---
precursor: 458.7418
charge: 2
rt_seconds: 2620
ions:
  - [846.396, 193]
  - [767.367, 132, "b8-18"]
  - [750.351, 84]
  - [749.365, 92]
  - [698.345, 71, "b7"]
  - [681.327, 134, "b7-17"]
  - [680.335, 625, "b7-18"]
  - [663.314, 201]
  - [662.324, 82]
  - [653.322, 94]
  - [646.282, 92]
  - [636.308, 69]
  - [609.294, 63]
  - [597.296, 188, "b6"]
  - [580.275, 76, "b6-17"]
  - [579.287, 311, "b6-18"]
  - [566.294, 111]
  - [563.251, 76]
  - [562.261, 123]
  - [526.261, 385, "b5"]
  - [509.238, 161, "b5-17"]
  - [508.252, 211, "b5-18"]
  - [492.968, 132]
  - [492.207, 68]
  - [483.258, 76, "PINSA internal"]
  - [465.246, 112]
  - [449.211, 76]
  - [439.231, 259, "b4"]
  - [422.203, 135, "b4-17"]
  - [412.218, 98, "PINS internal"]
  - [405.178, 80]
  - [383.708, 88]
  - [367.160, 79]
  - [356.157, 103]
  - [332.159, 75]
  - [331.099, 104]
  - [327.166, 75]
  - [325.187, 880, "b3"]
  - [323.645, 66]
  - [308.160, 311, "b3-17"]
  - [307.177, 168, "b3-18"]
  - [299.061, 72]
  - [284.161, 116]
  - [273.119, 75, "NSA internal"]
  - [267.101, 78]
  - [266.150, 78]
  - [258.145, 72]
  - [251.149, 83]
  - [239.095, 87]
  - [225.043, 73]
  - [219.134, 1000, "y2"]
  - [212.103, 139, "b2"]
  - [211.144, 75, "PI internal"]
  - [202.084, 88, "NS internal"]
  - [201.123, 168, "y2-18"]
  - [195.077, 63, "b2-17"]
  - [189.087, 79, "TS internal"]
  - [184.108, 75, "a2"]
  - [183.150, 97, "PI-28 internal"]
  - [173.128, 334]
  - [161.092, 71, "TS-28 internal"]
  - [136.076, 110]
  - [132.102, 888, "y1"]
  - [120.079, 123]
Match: NPINSATSI
Reliability: 0.99
Molecular formula: C38H65N11O15; Calculated mass: 915.4662 Da; Explained intensity: 66%; Cleavages seen: 7 of 8; Protein: RWD domain-containing protein 4 (RWDD4, Q6NW29); Species: Homo sapiens; Order not fixed by the main ion series: N1-P2

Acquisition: Source organism: Homo sapiens. Conditions of this sample: strain: C1R.B*35:01; material: B-lymphoblastoid cells; genotype: transfected with HLA-B*35:01; treatment: uninfected; extract: HLA class I peptides immunopurified with W6/32 antibody; fraction: pool 4. No protease was used to prepare these peptides. Instrument for these spectra: Q Exactive.